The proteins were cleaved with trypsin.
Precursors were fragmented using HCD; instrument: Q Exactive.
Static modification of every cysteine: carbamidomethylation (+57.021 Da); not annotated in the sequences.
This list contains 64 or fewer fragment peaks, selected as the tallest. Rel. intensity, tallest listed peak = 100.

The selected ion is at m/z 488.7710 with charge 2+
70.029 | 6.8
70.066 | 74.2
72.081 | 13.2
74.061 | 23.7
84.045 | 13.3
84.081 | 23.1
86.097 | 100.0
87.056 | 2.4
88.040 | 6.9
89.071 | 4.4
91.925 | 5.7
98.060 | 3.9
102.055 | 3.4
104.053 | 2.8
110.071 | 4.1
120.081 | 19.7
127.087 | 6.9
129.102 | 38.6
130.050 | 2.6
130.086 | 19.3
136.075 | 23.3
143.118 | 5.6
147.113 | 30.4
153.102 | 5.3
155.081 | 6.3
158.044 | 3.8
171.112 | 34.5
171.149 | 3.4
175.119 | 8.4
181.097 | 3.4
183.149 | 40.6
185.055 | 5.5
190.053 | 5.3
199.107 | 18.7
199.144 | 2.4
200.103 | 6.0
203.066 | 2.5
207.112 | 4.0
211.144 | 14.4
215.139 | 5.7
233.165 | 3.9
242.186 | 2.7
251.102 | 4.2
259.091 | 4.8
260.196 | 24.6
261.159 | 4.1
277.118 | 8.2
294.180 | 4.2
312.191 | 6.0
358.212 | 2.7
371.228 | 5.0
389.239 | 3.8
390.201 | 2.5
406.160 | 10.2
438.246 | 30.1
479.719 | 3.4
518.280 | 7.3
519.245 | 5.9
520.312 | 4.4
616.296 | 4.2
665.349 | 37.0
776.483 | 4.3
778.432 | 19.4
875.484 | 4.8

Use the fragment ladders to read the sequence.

The uncharged mass of the precursor at m/z 488.7710 (2+) is 975.527 Da.

y series, reading in from the C-terminus, initial value water plus a proton (19.018):
y1 147.113: +128.095 = K
y2 260.196: +113.083 = L/I
y3 389.239: +129.043 = E
y4 518.280: +129.041 = E
y5 665.349: +147.069 = F
y6 778.432: +113.083 = L/I
y7 875.484: +97.052 = P
Step from the last y ion to MH+: 101.05 = T

From a start of one proton (1.007), the b ions read from the N-terminal end:
b2 199.107: +198.100 = a gap, perhaps P + T
b3 312.191: +113.084 = L/I

The match is the peptide TPIFEELK. Its calculated mass is 975.528 Da. Caveat: nothing in these steps tells L from I.

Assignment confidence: confident
Annotated peaks:
- immonium L/I, 86.10
- immonium P, 70.07
- internal PI-CO, 183.15
- y1-H2O, 129.10
- y5, 665.35
- a2, 171.11
- y1, 147.11
- y7^2, 438.25
- y2, 260.20
- a1, 74.06
- immonium K-NH3, 84.08
- immonium F, 120.08
- y6, 778.43
- y1-NH3, 130.09
- b2, 199.11
- internal PI, 211.14
- immonium E-H2O, 84.05
- internal FEE, 406.16
- internal FE, 277.12
- y4, 518.28
- b3, 312.19
- internal IFEE, 519.25
- y3-H2O, 371.23
- y7, 875.48
- internal EE, 259.09
- internal PIFEE, 616.30
- b3-H2O, 294.18
- internal IF, 261.16
- internal IF-CO, 233.17
- y3, 389.24
- b2-H2O, 181.10
- immonium E, 102.06
- internal PIF, 358.21
- y2-H2O, 242.19
- internal IFE, 390.20